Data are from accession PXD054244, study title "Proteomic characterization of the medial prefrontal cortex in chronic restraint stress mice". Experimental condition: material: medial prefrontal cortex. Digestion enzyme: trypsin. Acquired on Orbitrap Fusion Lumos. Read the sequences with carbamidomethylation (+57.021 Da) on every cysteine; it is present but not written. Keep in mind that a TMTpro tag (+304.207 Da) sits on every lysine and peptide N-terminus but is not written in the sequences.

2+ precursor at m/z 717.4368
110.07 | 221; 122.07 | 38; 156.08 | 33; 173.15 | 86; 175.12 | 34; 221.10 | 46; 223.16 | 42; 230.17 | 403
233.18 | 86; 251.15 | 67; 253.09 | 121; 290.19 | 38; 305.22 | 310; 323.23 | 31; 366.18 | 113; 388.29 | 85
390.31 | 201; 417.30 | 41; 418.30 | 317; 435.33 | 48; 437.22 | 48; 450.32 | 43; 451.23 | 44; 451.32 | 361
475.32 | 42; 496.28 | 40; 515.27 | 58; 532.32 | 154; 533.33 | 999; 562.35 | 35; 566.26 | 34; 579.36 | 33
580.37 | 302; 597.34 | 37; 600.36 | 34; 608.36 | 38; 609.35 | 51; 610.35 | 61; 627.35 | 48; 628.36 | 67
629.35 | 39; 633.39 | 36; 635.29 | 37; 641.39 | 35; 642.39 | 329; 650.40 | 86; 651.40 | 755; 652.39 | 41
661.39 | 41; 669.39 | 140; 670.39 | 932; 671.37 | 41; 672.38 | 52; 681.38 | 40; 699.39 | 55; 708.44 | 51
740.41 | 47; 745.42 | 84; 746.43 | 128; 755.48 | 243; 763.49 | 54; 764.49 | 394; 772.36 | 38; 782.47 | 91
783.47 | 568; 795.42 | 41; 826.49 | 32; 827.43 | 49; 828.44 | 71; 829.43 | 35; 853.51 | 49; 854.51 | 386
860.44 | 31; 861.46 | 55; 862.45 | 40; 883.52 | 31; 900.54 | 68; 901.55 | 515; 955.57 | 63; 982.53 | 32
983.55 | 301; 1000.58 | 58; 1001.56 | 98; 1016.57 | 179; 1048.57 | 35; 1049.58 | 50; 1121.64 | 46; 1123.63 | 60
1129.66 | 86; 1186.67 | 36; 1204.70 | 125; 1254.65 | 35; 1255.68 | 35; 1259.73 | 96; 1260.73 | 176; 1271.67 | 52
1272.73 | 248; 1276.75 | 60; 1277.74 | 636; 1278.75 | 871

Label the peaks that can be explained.
m/z 451.32: y1+
m/z 580.37: y2+
m/z 651.40: y3+
m/z 764.49: y4+
m/z 901.55: y5+
m/z 1016.57: y6+
m/z 418.30: b1+
m/z 533.33: b2+
m/z 670.39: b3+
m/z 783.47: b4+
m/z 854.51: b5+
m/z 983.55: b6+
m/z 562.35: y2-H2O+
m/z 633.39: y3-H2O+
m/z 390.31: a1+
m/z 642.39: a3+
m/z 755.48: a4+
m/z 223.16: int(HL-CO)
m/z 251.15: int(HL)
m/z 253.09: int(DH)
m/z 366.18: int(DHL)
m/z 437.22: int(DHLA)
m/z 451.23: int(HLAE)
m/z 110.07: imm. H
m/z 305.22: tag ion

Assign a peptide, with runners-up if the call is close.
1) LDHLAEK, confident, 99%

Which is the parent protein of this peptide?
Alpha-actinin-1 (Actn1, Q7TPR4), residues 392 to 398; it is shared, with other genes numbering 1.

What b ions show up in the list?
b1, b2, b3, b4, b5 and b6.